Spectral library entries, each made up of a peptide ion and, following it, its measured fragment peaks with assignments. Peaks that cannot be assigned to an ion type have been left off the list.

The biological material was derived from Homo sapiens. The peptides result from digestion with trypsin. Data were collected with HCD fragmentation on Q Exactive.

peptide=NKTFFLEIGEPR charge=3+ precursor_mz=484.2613
102.055 (20) [imm. E];
120.081 (43) [imm. F];
158.092 (3) [y1-17];
175.119 (12) [y1];
187.071 (8) [internal GE];
215.139 (8) [internal LE-28];
221.128 (3) [internal TF-28];
225.123 (2) [internal LE-18];
226.118 (4) [b2-17];
233.165 (4) [internal FL-28];
243.133 (5) [internal LE];
243.145 (11) [b2];
249.123 (7) [internal TF];
254.161 (2) [y2-18];
255.145 (24) [y2-17];
261.159 (3) [internal FL];
267.149 (4) [internal FF-28];
272.171 (87) [y2];
286.163 (3) [y5^2+];
295.144 (3) [internal FF];
344.193 (4) [b3];
396.191 (10) [internal TFF];
401.214 (4) [y3];
458.235 (100) [y4];
473.249 (3) [b4-18];
491.261 (13) [b4];
509.275 (4) [internal TFFL];
524.286 (3) [internal KTFF];
571.319 (59) [y5];
620.314 (5) [b5-18];
621.302 (4) [b5-17];
638.328 (33) [b5];
682.350 (15) [y6-18];
700.360 (44) [y6];
751.413 (13) [b6];
813.445 (7) [y7];
862.444 (3) [b7-18];
863.436 (3) [b7-17];
880.454 (14) [b7]
Chance of being right: 0.99

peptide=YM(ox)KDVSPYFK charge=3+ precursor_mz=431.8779
120.081 (26) [imm. F];
129.102 (64) [y1-18];
130.086 (18) [y1-17];
136.075 (100) [imm. Y];
147.113 (35) [y1];
233.128 (25) [internal PY-28];
247.108 (6) [b2-64];
261.123 (31) [internal PY];
276.170 (8) [y2-18];
277.617 (4) [b4^2+];
277.652 (23) [y4^2+];
294.181 (53) [y2];
311.106 (8) [b2];
348.155 (7) [internal SPY];
391.164 (6) [internal M(ox)KD];
408.192 (11) [internal PYF];
457.244 (24) [y3];
490.230 (8) [b4-64];
554.227 (11) [b4];
554.297 (53) [y4];
641.329 (13) [y5];
676.328 (8) [b6-64];
855.422 (7) [y7]
Chance of being right: 0.99

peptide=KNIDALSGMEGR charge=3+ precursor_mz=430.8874
104.053 (21) [imm. M];
112.087 (2) [imm. R-17];
113.071 (12) [b2-18^2+];
117.066 (3) [internal SG-28];
145.061 (6) [internal SG];
158.092 (9) [y1-17];
161.074 (8) [internal GM-28];
175.119 (12) [y1];
189.069 (4) [internal GM];
200.139 (8) [internal NI-28];
215.113 (6) [y2-17];
226.118 (3) [b2-17];
228.134 (4) [internal NI];
232.140 (39) [y2];
243.145 (5) [b2];
246.615 (5) [y4^2+];
261.090 (3) [internal ME];
276.101 (3) [internal SGM];
300.155 (5) [internal IDA];
318.640 (2) [y6^2+];
338.218 (5) [b3-18];
339.202 (3) [b3-17];
343.171 (5) [y3-18];
344.155 (4) [y3-17];
356.229 (10) [b3];
361.182 (48) [y3];
414.198 (7) [internal NIDA];
453.244 (7) [b4-18];
471.255 (14) [b4];
492.222 (26) [y4];
514.297 (5) [a5];
524.281 (7) [b5-18];
525.264 (8) [b5-17];
532.218 (2) [y5-17];
542.292 (70) [b5];
549.244 (72) [y5];
618.264 (9) [y6-18];
619.251 (4) [y6-17];
627.381 (4) [a6];
636.275 (100) [y6];
638.351 (3) [b6-17];
655.375 (16) [b6];
731.351 (3) [y7-18];
799.428 (4) [b8];
802.383 (3) [y8-18];
917.411 (5) [y9-18]
Chance of being right: 0.99

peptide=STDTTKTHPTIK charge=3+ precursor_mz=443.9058
110.071 (15) [imm. H];
129.102 (100) [y1-18];
130.086 (41) [y1-17];
147.113 (54) [y1];
161.092 (58) [a2];
171.076 (32) [b2-18];
171.112 (11) [internal PT-28];
181.097 (13) [internal PT-18];
189.087 (50) [b2];
199.071 (9) [internal TD-18];
199.107 (18) [internal PT];
217.082 (19) [internal TD];
229.652 (18) [y4^2+];
230.150 (15) [internal TK];
239.114 (5) [internal TH];
260.197 (22) [y2];
286.103 (10) [b3-18];
361.245 (9) [y3];
412.753 (12) [y7^2+];
414.894 (6) [y11^3+];
440.287 (12) [y4-18];
454.272 (8) [y8-18^2+];
458.296 (65) [y4];
463.277 (17) [y8^2+];
504.796 (9) [y9-18^2+];
513.800 (27) [y9^2+];
526.753 (6) [b10-18^2+];
562.307 (17) [y10-18^2+];
571.313 (50) [y10^2+];
577.344 (10) [y5-18];
595.356 (12) [y5];
612.829 (5) [y11-18^2+];
621.836 (12) [y11^2+];
678.391 (7) [y6-18];
696.401 (35) [y6];
824.496 (22) [y7];
872.410 (5) [b8];
925.543 (15) [y8]
Chance of being right: 0.99

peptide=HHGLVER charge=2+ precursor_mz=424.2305
102.055 (10) [imm. E];
110.071 (100) [imm. H];
112.087 (6) [imm. R-17];
143.118 (11) [internal GL-28];
158.092 (8) [y1-17];
171.113 (3) [internal GL];
175.119 (37) [y1];
195.087 (8) [internal HG];
247.130 (8) [a2];
270.180 (2) [internal GLV];
275.125 (23) [b2];
287.135 (3) [y2-17];
304.160 (2) [y2];
314.136 (2) [b3-18];
355.700 (44) [y6^2+];
403.229 (5) [y3];
415.223 (6) [parent-18^2+];
516.312 (6) [y4];
573.334 (73) [y5];
710.393 (36) [y6]
Chance of being right: 0.99

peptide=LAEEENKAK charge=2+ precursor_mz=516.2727
102.055 (6) [imm. E];
129.102 (100) [y1-18];
130.086 (10) [y1-17];
147.113 (16) [y1];
157.133 (38) [a2];
173.092 (5) [internal AE-28];
185.128 (29) [b2];
200.139 (14) [y2-18];
201.086 (7) [internal AE];
218.150 (5) [y2];
241.082 (6) [internal EE-18];
243.146 (4) [internal NK];
259.093 (5) [internal EE];
314.169 (2) [b3];
346.247 (5) [y3];
415.205 (13) [y7-18^2+];
424.212 (7) [y7^2+];
459.728 (17) [y8^2+];
460.287 (6) [y4];
589.329 (11) [y5];
700.358 (5) [y6-18];
718.371 (22) [y6];
814.391 (8) [b7];
829.404 (10) [y7-18];
847.413 (44) [y7];
918.447 (36) [y8]
Chance of being right: 0.99